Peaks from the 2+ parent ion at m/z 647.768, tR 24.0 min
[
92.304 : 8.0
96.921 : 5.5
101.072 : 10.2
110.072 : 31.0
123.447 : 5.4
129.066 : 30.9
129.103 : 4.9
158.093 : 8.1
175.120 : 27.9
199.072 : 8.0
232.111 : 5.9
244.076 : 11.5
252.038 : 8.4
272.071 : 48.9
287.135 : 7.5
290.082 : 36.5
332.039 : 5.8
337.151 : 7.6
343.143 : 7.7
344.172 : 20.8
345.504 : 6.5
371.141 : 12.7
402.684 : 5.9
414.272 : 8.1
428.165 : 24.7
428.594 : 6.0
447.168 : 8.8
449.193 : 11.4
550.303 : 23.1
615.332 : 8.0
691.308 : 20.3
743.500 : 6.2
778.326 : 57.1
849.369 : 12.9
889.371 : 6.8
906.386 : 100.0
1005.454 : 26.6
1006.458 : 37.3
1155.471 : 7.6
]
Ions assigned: 175.120 y1, 449.193 y3, 691.308 y5, 778.326 y6, 849.369 y7, 906.386 y8, 1005.454 y9, 290.082 b2, 158.093 y1-NH3, 889.371 y8-NH3, 272.071 b2-H2O, 371.141 b3-H2O, 428.165 b4-H2O, 129.066 GA internal, 101.072 immonium Q
Proposed peptides:
* EC[+57.0215]VGASNQNC[+57.0215]R - 99%
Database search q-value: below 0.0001; From protein: Acetyl-coenzyme A transporter 1 (Slc33a1, Q99J27); Position in protein: 479-489; Protein's organism: Mus musculus; Neutral mass: 1293.521 Da; Residues the ladder does not order: E1-C2, N7-Q8, N9-C10

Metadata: The sample material stems from Mus musculus. Digestion was done with trypsin. The instrument in this experiment was Q Exactive; ions were fragmented by HCD.